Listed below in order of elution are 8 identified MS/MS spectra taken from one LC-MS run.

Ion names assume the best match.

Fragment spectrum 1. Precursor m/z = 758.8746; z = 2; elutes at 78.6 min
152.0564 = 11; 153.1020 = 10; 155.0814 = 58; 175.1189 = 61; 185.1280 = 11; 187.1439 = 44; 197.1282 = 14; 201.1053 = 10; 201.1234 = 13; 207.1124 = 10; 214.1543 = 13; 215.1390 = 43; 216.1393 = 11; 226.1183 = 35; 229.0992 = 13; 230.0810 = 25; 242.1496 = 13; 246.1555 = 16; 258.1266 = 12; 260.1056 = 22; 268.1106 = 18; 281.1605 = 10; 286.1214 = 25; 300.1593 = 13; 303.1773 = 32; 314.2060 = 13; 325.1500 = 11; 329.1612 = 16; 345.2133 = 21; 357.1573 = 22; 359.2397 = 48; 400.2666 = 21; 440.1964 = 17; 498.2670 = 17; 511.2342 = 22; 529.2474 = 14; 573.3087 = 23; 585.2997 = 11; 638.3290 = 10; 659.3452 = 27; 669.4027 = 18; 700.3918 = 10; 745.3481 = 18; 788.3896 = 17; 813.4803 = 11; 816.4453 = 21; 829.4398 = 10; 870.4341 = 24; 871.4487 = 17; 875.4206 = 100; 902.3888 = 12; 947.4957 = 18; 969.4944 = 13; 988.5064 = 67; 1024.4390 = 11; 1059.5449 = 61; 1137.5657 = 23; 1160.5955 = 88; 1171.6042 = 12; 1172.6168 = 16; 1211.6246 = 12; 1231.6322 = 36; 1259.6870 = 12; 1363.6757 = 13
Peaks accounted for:
- 875.4206: y8
- 1160.5955: y11
- 988.5064: y9
- 175.1189: y1
- 1059.5449: y10
- 155.0814: b2
- 359.2397: y3
- 1231.6322: y12
- 659.3452: y6
- 286.1214: b3
- 357.1573: b4
- 511.2342: b6-H2O
- 268.1106: b3-H2O
- 440.1964: b5-H2O
- 788.3896: y7
- 329.1612: a4
- 529.2474: b6
- 201.1234: int. IS
- 229.0992: int. PM
- 258.1266: a3
- 185.1280: int. AI
- 201.1053: int. PM-CO
Proposed peptide: GPMATAISENADALR 0.99

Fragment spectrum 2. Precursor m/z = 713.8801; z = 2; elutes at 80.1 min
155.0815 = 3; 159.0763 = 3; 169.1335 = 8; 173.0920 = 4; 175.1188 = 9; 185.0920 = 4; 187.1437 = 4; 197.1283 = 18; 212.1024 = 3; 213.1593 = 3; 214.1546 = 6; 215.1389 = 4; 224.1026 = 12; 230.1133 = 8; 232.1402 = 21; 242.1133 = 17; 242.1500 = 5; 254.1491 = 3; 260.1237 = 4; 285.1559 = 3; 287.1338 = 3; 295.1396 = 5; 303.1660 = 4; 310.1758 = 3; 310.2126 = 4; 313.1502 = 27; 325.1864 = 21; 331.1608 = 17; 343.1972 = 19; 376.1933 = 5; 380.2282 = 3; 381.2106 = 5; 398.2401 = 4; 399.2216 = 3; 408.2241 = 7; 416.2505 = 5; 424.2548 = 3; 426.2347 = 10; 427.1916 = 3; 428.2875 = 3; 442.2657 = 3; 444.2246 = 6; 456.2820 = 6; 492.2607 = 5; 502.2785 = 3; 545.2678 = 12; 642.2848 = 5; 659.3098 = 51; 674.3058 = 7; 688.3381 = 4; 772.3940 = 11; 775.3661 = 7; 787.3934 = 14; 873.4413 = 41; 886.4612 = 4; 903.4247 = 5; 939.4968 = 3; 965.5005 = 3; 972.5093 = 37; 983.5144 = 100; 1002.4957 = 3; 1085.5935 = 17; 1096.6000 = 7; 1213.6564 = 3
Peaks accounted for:
- 983.5144: y9
- 313.1502: b4-H2O
- 232.1402: y2
- 197.1283: int. PV
- 242.1133: b3-H2O
- 331.1608: b4
- 787.3934: y7
- 545.2678: y5
- 426.2347: b5-H2O
- 175.1188: y1
- 169.1335: int. PV-CO
- 674.3058: y6
- 1096.6000: y10
- 444.2246: y4
- 492.2607: y9++
- 886.4612: y8
- 173.0920: int. TA
- 260.1237: b3
- 310.2126: int. LPV
- 303.1660: a4
- 213.1593: int. VL
- 965.5005: y9-H2O
- 159.0763: b2
- 155.0815: int. TA-H2O
- 427.1916: y4-NH3
Proposed peptide: GTTALPVLETPDGR 0.99
Looks chimeric with: LTQIVTLPGESNR (2+), giving b2 215.1389, b3 343.1972, y3 376.1933, b4 456.2820, y6 659.3098, y7 772.3940, y8 873.4413, y9 972.5093, y10 1085.5935, y11 1213.6564

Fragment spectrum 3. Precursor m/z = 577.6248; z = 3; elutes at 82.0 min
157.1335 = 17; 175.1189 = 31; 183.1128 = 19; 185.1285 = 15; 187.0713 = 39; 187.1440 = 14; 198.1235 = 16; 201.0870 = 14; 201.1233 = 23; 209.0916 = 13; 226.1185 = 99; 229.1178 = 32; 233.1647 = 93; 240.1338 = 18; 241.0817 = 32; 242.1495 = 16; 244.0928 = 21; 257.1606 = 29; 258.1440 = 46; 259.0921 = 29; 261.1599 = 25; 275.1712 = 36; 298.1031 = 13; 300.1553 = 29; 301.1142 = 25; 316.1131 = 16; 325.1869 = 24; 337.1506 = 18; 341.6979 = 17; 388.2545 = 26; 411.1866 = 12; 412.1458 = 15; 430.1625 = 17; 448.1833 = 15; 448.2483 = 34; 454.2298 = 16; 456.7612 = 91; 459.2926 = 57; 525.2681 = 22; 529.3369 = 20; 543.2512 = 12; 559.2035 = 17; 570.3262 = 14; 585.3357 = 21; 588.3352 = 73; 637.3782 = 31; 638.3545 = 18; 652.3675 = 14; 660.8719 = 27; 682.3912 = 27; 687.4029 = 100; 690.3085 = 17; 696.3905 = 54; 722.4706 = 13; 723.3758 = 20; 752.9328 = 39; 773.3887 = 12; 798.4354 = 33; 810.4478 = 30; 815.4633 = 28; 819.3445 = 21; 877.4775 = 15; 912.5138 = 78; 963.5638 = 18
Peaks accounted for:
- 687.4029: y6
- 226.1185: int. PQ
- 233.1647: a2
- 456.7612: y8++
- 912.5138: y8
- 588.3352: y5
- 459.2926: y4
- 258.1440: y2-NH3
- 187.0713: int. GE
- 275.1712: y2
- 448.2483: y8-NH3++
- 798.4354: y7-NH3
- 241.0817: int. EE-H2O
- 229.1178: int. VE
- 300.1553: int. VEA
- 257.1606: y2-H2O
- 259.0921: int. EE
- 815.4633: y7
- 388.2545: y3
- 301.1142: int. GGGE
- 261.1599: b2
- 325.1869: int. PQV
- 201.1233: int. VE-CO
- 525.2681: int. PQVEA
- 244.0928: int. GGE
- 819.3445: b8
- 638.3545: int. PQVEAL
- 690.3085: b7
- 157.1335: int. AL-CO
- 198.1235: int. PQ-CO
- 454.2298: int. EPQV
- 316.1131: int. GEE
- 242.1495: int. LQ
- 185.1285: int. AL
- 201.0870: int. EA
- 570.3262: y5-H2O
- 298.1031: int. GEE-H2O
- 543.2512: b6-H2O
Proposed peptide: LFGGGEEEPQVEALQK 0.99

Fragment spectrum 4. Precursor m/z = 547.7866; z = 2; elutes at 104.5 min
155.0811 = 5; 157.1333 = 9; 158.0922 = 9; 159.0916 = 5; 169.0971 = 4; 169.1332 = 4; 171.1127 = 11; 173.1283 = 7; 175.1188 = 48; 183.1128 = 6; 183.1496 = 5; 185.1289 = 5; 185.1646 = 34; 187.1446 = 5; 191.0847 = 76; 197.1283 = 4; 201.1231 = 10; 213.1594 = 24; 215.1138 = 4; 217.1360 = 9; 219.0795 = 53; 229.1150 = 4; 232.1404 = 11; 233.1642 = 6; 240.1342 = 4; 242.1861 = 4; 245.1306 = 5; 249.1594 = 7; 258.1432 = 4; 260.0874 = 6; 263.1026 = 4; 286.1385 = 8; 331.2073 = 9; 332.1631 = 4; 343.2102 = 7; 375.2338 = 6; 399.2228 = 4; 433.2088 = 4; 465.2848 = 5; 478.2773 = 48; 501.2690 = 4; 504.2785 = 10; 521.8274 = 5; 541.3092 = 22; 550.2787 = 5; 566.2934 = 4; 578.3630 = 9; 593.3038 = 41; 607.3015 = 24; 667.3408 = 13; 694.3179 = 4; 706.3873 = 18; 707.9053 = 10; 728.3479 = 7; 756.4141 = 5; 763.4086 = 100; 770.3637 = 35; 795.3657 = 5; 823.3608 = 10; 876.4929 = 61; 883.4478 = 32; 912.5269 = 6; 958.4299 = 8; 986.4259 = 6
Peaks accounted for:
- 763.4086: y7
- 191.0847: a2
- 876.4929: y8
- 219.0795: b2
- 175.1188: y1
- 478.2773: y4
- 593.3038: y5
- 706.3873: y6
- 232.1404: y2
- 171.1127: int. LG
- 217.1360: int. ML-CO
- 331.2073: y3
- 158.0922: y1-NH3
- 286.1385: int. GLD
- 245.1306: int. ML
- 215.1138: y2-NH3
- 433.2088: int. GLDF
- 263.1026: int. DF
- 332.1631: b3
- 399.2228: int. LGLD
Proposed peptide: SMLGLDFVGR 0.99
Looks chimeric with: LVIYGPFMR (2+), giving b2 213.1594, y4 550.2787, y5 607.3015, y6 770.3637, y7 883.4478

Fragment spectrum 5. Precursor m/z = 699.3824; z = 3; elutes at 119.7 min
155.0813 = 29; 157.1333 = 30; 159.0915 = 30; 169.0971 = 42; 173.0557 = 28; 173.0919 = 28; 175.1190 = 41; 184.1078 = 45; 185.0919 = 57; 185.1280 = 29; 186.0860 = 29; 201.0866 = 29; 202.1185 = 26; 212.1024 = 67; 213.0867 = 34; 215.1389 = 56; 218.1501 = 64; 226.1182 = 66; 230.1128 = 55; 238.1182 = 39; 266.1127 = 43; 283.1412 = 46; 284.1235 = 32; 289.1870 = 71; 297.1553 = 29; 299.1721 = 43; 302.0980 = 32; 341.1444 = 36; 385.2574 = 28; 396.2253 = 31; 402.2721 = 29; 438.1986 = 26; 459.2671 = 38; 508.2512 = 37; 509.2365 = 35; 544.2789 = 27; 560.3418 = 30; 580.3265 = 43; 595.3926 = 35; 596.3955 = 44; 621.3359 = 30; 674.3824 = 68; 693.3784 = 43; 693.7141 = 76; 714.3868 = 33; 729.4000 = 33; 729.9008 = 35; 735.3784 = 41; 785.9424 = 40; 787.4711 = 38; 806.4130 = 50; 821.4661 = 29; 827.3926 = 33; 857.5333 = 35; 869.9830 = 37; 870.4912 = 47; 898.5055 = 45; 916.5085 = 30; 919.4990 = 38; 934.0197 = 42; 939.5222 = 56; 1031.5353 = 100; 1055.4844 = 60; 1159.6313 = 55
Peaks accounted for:
- 1031.5353: y10
- 693.7141: precursor-NH3+++
- 289.1870: y3
- 674.3824: y7
- 212.1024: b2-H2O
- 226.1182: int. AGP
- 218.1501: y2
- 1159.6313: y11
- 230.1128: b2
- 806.4130: b9-H2O
- 870.4912: y17++ 13C
- 283.1412: b3-H2O
- 898.5055: y18++
- 299.1721: int. ALN
- 580.3265: y11++
- 693.3784: precursor-H2O+++
- 169.0971: int. PA
- 934.0197: y19++
- 735.3784: b8-H2O
- 785.9424: y15++
- 919.4990: b10-H2O
- 787.4711: y8
- 508.2512: b6-H2O
- 869.9830: y17++
- 341.1444: b4-NH3
- 729.9008: y14++ 13C
- 509.2365: b6-NH3
- 213.0867: b2-NH3
- 729.4000: y14++
- 284.1235: b3-NH3
- 396.2253: int. PALN
- 157.1333: int. AL-CO
- 916.5085: y9
- 560.3418: y6
- 621.3359: b7-H2O
- 155.0813: int. GP
- 185.1280: int. AL
- 297.1553: int. AGPA
- 821.4661: y16++
- 186.0860: int. NA
- 402.2721: y4
- 173.0919: int. TA
- 202.1185: a2
- 438.1986: b5-NH3
Proposed peptide: QTAGPALNALKDEINSALAAK 0.99

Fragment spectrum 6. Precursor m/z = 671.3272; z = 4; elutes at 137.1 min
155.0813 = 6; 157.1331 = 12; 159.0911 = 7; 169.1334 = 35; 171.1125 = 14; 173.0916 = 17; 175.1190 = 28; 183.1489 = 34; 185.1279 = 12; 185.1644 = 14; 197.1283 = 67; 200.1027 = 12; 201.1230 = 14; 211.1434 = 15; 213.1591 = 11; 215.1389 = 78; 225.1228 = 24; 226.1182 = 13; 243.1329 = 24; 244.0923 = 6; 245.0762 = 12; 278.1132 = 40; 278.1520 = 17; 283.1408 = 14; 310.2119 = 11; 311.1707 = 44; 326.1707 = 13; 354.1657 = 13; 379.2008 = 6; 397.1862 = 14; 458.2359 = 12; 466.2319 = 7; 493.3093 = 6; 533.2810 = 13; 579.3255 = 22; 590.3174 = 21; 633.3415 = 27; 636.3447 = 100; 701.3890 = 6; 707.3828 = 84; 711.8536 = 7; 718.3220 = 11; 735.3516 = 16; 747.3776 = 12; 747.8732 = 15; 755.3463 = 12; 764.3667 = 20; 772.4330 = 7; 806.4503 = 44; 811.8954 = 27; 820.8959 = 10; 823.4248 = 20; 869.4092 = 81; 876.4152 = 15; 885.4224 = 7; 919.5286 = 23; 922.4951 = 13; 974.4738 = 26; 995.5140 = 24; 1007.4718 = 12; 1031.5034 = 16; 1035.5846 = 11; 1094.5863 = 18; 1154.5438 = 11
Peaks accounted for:
- 869.4092: y15++
- 311.1707: int. PVN
- 278.1132: b3
- 811.8954: y14++
- 974.4738: y17++
- 579.3255: y5
- 590.3174: y10++
- 278.1520: y2
- 1031.5034: y18++
- 735.3516: b7
- 747.8732: y13++ 13C
- 326.1707: int. PID
- 458.2359: int. FPVN
- 747.3776: y13++
- 718.3220: b7-NH3
- 466.2319: y4
- 711.8536: y12++
- 379.2008: y3
Proposed peptide: GGYFPVNPIDEAQDLRAEMLSTMK 0.99

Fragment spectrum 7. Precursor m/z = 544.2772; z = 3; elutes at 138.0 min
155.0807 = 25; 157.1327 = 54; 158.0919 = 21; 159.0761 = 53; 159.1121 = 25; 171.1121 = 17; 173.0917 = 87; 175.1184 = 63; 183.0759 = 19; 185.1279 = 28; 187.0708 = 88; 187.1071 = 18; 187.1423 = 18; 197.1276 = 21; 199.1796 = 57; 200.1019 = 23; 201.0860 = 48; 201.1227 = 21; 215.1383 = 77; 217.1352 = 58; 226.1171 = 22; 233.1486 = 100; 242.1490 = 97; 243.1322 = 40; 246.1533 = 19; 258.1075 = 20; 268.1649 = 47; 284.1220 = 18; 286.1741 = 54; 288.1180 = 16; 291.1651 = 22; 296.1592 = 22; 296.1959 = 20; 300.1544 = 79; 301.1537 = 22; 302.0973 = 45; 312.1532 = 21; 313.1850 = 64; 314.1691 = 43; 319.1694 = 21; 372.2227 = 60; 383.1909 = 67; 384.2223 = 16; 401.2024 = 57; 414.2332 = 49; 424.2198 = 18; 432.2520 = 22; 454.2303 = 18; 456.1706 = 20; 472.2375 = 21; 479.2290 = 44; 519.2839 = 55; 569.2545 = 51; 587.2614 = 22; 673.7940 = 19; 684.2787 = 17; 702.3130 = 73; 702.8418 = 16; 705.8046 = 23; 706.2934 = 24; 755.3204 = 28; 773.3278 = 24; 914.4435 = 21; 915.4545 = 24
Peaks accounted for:
- 233.1486: y2
- 187.0708: b2
- 300.1544: b3
- 215.1383: y2-H2O
- 383.1909: b4-H2O
- 313.1850: int. ALQ
- 401.2024: b4
- 286.1741: y3-H2O
- 159.0761: a2
- 569.2545: b6-H2O
- 414.2332: y4-H2O
- 302.0973: int. ADD
- 314.1691: int. ALE
- 755.3204: b8-H2O
- 773.3278: b8
- 296.1592: int. ALE-H2O
- 587.2614: b6
- 472.2375: b5
- 454.2303: b5-H2O
- 684.2787: b7-H2O
- 384.2223: int. ALQA
- 288.1180: int. TAD
Proposed peptide: ADLTADDALEALQATL 0.99

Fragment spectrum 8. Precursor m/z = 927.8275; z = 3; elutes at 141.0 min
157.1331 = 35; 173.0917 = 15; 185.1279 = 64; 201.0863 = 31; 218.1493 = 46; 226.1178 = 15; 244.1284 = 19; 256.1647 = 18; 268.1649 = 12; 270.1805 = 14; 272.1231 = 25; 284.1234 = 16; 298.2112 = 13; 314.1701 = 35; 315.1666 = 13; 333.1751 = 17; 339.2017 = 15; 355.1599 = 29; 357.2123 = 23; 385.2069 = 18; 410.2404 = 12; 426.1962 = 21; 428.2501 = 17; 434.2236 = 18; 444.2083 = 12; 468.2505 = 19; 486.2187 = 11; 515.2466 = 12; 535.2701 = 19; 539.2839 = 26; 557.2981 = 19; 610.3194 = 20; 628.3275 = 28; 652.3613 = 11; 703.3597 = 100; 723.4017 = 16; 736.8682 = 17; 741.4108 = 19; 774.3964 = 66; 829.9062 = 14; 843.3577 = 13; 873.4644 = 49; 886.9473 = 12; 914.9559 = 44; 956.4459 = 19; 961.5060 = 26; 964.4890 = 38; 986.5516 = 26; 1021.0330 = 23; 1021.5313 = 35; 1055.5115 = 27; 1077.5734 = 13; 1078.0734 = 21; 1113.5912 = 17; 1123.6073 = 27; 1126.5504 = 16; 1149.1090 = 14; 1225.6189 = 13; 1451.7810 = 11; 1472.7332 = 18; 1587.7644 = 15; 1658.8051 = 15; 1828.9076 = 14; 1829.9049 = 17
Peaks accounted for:
- 703.3597: y7
- 774.3964: y8
- 185.1279: b2
- 873.4644: y9
- 218.1493: y2
- 914.9559: y18++
- 964.4890: y19++
- 157.1331: a2
- 314.1701: b3
- 1021.5313: y20++ 13C
- 201.0863: int. AE
- 628.3275: b7
- 1123.6073: y11
- 539.2839: b6-H2O
- 986.5516: y10
- 272.1231: int. AEA
- 357.2123: a4
- 1021.0330: y20++
- 1078.0734: y21++ 13C
- 610.3194: b7-H2O
- 741.4108: b8
- 535.2701: y5
- 244.1284: int. ATA
- 1472.7332: y14
- 256.1647: int. AAL
- 385.2069: b4
- 434.2236: y4
- 1829.9049: y18 13C
- 333.1751: y3
- 736.8682: y14++
- 723.4017: b8-H2O
- 1587.7644: y15
- 173.0917: int. AT
- 1658.8051: y16
- 339.2017: int. VAPA
- 226.1178: int. ATA-H2O
- 270.1805: int. IVG
- 829.9062: y16++
- 1828.9076: y18
- 315.1666: y3-H2O
- 1077.5734: y21++
- 298.2112: int. ALI
- 268.1649: int. VAP
- 486.2187: int. PATTD
Proposed peptide: LAEATAALIVGLADGYEHIVAPATTDAK 0.99

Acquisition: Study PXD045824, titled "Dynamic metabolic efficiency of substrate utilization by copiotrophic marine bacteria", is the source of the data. The study's record names Alteromonas macleodii and Ruegeria pomeroyi DSS-3. Sample conditions: strain: DSS-3; material: cells; medium: glucose + acetate. Digestion of the proteins employed trypsin. The spectra were recorded on Orbitrap Fusion.